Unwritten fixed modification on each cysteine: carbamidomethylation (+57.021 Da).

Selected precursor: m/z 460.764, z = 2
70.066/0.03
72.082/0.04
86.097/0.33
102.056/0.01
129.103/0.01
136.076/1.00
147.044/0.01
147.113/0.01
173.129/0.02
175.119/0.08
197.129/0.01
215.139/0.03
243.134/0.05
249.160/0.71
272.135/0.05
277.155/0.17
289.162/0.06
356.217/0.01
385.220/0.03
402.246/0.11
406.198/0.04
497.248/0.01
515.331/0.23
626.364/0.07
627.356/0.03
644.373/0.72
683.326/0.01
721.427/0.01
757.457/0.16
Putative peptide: YLELLNR
Confidence: high, 99%
Modifications: none
Theoretical neutral mass: 919.5127 Da
Matched intensity: 95%
Bonds covered: 6 of 6
From protein: Periplasmic chaperone PpiD (ppiD, A0A6L9JNT7)
Residues: 138-144
Organism: Photorhabdus laumondii
Fragment matches: imm(L/I) = 86.097 | imm(E) = 102.056 | imm(Y) = 136.076 | y1 = 175.119 | internal LE-CO = 215.139 | internal LE = 243.134 | a2 = 249.160 | y2-NH3 = 272.135 | b2 = 277.155 | y2 = 289.162 | internal LEL = 356.217 | y3-NH3 = 385.220 | y3 = 402.246 | b3 = 406.198 | y4 = 515.331 | y5-H2O = 626.364 | y5 = 644.373 | y6 = 757.457

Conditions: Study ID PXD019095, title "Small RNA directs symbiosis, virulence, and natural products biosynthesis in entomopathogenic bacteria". Source species: Photorhabdus laumondii. Digested with trypsin. Mass spectrometer used: Q Exactive.